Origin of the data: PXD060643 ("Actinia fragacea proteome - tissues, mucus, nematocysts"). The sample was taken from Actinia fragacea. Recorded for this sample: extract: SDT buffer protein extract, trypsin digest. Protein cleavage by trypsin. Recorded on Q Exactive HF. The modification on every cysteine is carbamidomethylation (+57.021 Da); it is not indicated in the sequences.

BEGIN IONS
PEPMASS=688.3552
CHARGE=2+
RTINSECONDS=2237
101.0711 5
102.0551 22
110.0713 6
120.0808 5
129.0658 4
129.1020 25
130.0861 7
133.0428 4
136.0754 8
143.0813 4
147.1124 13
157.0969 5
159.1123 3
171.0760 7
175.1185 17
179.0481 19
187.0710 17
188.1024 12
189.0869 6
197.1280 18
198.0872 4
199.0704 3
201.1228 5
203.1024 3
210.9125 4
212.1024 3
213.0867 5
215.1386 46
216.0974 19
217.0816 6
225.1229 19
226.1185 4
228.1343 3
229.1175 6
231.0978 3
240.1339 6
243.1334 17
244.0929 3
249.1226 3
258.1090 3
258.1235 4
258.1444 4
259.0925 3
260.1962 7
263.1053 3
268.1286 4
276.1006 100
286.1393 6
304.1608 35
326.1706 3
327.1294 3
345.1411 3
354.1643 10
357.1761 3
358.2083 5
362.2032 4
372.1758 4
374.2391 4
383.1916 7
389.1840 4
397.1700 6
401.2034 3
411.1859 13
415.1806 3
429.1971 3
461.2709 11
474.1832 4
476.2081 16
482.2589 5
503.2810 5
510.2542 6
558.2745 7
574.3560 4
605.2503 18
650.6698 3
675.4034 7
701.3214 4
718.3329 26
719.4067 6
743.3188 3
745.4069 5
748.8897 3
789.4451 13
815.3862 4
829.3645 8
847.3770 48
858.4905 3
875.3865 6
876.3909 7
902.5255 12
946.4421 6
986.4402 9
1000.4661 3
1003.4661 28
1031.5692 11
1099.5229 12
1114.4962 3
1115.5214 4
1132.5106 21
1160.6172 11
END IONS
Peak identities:
- y1+, 147.1124
- y2+, 260.1962
- y3+, 374.2391
- y4+, 461.2709
- y5+, 574.3560
- y6+, 675.4034
- y7+, 789.4451
- y8+, 902.5255
- y9+, 1031.5692
- y10+, 1160.6172
- b2+, 216.0974
- b3+, 345.1411
- b4+, 474.1832
- y1-H2O+, 129.1020
- y1-NH3+, 130.0861
- b2-H2O+, 198.0872
- b2-NH3+, 199.0704
- b3-H2O+, 327.1294
- a2+, 188.1024
- Imm-E, 102.0551
Rank 1: NTEELNTLSNIK [99%]
Monoisotopic mass: 1374.6991 Da
Precursor mass error: -2.3 ppm
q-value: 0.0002
Protein match: Biogenesis of lysosome-related organelles complex 1 subunit 3 (LOC116298068, A0A6P8I359)
Residues: 176-187
Neutral mass: 1374.696 Da
Order not fixed by the main ion series: N1-T2
Probably co-isolated: ELEGVELEGDER (2+), giving y1+ 175.1185, b2+ 243.1334, y2+ 304.1608, b3+ 372.1758, b4+ 429.1971, y4+ 476.2081, y5+ 605.2503, y6+ 718.3329, y7+ 847.3770, y8+ 946.4421, y9+ 1003.4661, y10+ 1132.5106